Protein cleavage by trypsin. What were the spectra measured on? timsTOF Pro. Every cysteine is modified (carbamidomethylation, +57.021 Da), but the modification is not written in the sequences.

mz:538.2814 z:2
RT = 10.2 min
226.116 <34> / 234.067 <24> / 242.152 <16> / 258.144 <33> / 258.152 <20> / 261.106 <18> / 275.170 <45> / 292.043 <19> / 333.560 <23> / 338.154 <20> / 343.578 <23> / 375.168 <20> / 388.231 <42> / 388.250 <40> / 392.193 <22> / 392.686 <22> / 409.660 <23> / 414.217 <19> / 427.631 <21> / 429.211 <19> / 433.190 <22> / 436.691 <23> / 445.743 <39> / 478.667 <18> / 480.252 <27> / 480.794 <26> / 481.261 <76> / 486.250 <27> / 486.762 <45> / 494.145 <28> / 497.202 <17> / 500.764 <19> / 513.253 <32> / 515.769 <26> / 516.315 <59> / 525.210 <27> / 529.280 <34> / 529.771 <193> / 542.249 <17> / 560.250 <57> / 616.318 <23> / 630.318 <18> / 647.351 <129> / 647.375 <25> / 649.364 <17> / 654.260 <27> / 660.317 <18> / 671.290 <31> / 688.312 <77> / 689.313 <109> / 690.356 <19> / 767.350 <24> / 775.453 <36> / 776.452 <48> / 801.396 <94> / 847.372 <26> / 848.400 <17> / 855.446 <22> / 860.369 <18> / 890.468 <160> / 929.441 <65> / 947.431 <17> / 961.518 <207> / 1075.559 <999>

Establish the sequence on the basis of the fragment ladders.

The precursor's neutral mass is 1074.548 Da, given m/z 538.2814 and charge 2+.

The y series goes from the C-terminus, and its starting value is water plus a proton (19.018):
y2 275.170: +256.152 = tentatively K + Q, order unknown
y3 388.250: +113.080 = L/I
y4 516.315: +128.065 = Q
y5 647.351: +131.036 = M
y6 775.453: +128.102 = K
y7 890.468: +115.015 = D
y8 961.518: +71.050 = A
Remaining mass between the last y ion and MH+: 114.04 = N

In the b series, reading runs from the N-terminus and begins at a proton (1.007):
b(n) 429.211: +428.204 = a gap (residues unknown)
b(n) 560.250: +131.039 = M
b(n) 688.312: +128.062 = Q
b(n) 801.396: +113.084 = L/I
b(n) 929.441: +128.045 = Q
From the end of the b ladder to the whole peptide (MH+, less water): 128.10 = K

Matched to NADKMQIQK, 1074.549 Da calc. The ladders do not distinguish L from I.

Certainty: 99%
What each peak is: p (1075.559), y8 (961.518), p-NH3++ (529.771), y7 (890.468), y5 (647.351), b7 (801.396), b6 (688.312), y8++ (481.261), b8 (929.441), y4 (516.315), b5 (560.250), y2 (275.170), y6++ (388.231), y3 (388.250), y7++ (445.743), y6 (775.453), p-H2O++ (529.280), y2-NH3 (258.144), b6-NH3 (671.290), b7-H2O++ (392.193), b7-NH3++ (392.686), internal DKM (375.168), b4 (429.211), y5-NH3 (630.318), a6 (660.317), b5-H2O (542.249), internal QI (242.152)